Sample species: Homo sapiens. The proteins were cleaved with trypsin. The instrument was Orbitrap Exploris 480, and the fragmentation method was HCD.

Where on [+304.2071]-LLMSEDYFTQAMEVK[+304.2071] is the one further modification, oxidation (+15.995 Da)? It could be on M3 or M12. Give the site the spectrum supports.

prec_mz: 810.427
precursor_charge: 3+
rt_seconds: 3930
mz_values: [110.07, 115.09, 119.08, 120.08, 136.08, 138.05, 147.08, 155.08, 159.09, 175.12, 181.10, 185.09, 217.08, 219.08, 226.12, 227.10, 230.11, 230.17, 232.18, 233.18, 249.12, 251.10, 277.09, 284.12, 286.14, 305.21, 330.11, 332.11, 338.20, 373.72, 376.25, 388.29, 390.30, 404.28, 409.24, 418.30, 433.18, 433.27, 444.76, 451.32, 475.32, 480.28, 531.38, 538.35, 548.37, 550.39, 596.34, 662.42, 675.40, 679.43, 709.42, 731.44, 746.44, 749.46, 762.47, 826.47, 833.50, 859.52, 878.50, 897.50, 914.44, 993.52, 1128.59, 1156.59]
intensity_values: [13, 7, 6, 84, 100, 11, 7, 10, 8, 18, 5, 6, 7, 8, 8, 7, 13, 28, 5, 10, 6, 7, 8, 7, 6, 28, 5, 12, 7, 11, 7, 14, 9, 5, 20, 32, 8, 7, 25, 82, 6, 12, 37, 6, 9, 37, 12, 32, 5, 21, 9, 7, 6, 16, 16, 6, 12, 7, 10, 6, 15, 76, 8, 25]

Modification site M12, peptide [+304.2071]-LLMSEDYFTQAM[+15.9949]EVK[+304.2071]. It is M12, and not M3, that fits b3 at 662.42, b6 at 993.52 and b7 at 1156.59.

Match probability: 99%
Explained peaks: 136.08 (imm(Y)) | 120.08 (imm(F)) | 451.32 (y1) | 993.52 (b6) | 550.39 (y2) | 531.38 (b2) | 662.42 (b3) | 418.30 (b1) | 305.21 (cleaved tag) | 1156.59 (b7) | 679.43 (y3) | 762.47 (y4-CH4SO) | 749.46 (b4) | 230.11 (int(TQ)) | 833.50 (y5-CH4SO) | 332.11 (int(SED)) | 878.50 (b5) | 390.30 (a1) | 1128.59 (a7) | 219.08 (int(MS)) | 277.09 (int(M[+15.9949]E)) | 217.08 (int(SE)) | 731.44 (b4-H2O) | 826.47 (y4) | 897.50 (y5) | 249.12 (int(FT))